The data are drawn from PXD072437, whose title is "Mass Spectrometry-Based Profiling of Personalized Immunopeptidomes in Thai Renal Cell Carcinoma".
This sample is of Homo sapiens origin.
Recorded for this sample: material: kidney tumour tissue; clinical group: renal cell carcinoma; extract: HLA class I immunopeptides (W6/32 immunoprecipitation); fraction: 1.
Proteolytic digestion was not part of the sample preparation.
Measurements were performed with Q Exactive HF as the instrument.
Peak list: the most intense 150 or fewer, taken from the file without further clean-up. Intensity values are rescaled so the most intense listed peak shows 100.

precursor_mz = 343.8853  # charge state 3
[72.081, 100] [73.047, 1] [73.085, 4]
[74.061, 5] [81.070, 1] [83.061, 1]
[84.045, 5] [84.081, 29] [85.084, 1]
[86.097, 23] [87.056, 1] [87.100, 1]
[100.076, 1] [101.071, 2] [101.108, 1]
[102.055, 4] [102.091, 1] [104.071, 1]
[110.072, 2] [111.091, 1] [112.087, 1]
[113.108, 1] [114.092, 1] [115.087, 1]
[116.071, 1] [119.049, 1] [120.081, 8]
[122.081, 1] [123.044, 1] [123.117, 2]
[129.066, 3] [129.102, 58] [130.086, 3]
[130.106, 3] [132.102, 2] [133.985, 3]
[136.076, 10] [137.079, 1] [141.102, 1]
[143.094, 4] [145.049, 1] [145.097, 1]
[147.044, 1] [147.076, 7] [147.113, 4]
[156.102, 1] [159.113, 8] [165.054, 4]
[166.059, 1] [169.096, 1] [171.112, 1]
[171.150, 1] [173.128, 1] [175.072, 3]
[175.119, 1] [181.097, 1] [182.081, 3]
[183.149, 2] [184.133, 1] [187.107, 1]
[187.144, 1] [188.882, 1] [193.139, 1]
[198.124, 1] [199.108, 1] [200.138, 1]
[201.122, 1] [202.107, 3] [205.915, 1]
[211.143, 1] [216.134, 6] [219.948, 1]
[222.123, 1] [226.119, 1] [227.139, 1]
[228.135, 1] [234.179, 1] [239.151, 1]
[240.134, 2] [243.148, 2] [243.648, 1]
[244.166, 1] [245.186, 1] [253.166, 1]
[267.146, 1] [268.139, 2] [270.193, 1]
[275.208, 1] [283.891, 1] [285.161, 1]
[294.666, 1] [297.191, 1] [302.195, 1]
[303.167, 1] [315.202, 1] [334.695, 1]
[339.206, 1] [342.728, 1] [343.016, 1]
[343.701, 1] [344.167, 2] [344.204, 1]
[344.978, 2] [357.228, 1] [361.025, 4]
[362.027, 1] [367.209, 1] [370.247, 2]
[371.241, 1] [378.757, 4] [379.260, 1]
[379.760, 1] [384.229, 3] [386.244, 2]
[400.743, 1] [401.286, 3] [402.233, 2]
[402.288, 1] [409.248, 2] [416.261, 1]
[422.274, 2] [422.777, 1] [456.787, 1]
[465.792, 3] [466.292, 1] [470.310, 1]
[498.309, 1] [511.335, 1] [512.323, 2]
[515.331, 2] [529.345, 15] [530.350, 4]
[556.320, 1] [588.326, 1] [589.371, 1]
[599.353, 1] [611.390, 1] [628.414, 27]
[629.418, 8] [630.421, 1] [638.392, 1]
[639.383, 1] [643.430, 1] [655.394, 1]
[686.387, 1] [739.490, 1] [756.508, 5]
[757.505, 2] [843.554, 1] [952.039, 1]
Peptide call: VSSKVQRLL
Probability: 99%
Modified residues: none
From protein: Rho GTPase-activating protein 10 (ARHGAP10, A1A4S6)
Position in protein: 422-430
Neutral mass: 1028.634 Da
Identified fragments: 132.102 y_1 +L, 245.186 y_2 +L, 401.286 y_3 +R, 529.345 y_4 +Q, 628.414 y_5 +V, 756.508 y_6 +K, 378.757 y_6²⁺, 422.274 y_7²⁺ +S, 465.792 y_8²⁺ +S, 187.107 b_2 +VS, 402.233 b_4 +SK, 114.092 y_1-H2O, 511.335 y_4-H2O, 512.323 y_4-NH3, 611.390 y_5-NH3, 370.247 y_6-NH3²⁺, 456.787 y_8-H2O²⁺, 169.096 b_2-H2O, 159.113 a_2, 147.076 SS-CO internal, 175.072 SS internal, 198.124 SK-H2O internal, 200.138 VQ-CO internal, 216.134 SK internal, 228.135 VQ internal, 270.193 RL internal, 297.191 SKV-H2O internal, 303.167 SSK internal, 315.202 SKV internal, 72.081 imm. V, 84.045 imm. Q-NH3, 84.081 imm. K-NH3, 86.097 imm. L/I, 101.071 imm. Q, 101.108 imm. K, 112.087 imm. R-NH3, 73.085 imm. V 13C, 85.084 imm. K-NH3 13C, 87.100 imm. L/I 13C, 379.260 y_6²⁺ 13C, 379.760 y_6²⁺ 13C2, 402.288 y_3 13C, 422.777 y_7²⁺ 13C, 466.292 y_8²⁺ 13C, 530.350 y_4 13C, 629.418 y_5 13C, 630.421 y_5 13C2, 757.505 y_6 13C